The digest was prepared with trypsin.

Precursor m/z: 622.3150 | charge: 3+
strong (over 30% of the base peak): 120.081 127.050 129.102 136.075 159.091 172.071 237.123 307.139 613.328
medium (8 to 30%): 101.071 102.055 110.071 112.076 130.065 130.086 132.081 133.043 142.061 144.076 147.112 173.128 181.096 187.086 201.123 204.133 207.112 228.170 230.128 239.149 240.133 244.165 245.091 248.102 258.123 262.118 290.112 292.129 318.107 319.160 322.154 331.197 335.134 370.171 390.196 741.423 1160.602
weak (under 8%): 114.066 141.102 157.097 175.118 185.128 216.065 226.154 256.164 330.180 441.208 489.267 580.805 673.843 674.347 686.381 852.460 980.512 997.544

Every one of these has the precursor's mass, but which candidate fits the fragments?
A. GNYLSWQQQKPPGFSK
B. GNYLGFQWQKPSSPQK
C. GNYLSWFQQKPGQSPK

GNYLSWFQQKPGQSPK (C). In terms of matched b and y ions, the counts are 3 for A, 4 for B and 9 for C.

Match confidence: 0.99
Assigned peaks: immonium Q (101.071), immonium F (120.081), y1-H2O (129.102), y1-NH3 (130.086), immonium Y (136.075), a2 (144.076), y1 (147.112), y3-H2O²⁺ (157.097), immonium W (159.091), b2 (172.071), int(LS-CO) (173.128), int(LS) (201.123), y2-H2O (226.154), y4²⁺ (230.128), y2 (244.165), a3 (307.139), b3-NH3 (318.107), y3 (331.197), b3 (335.134), int(PGQS) (370.171), y6 (613.328), y7 (741.423), y8-NH3 (852.460), y9-NH3 (980.512), y9 (997.544)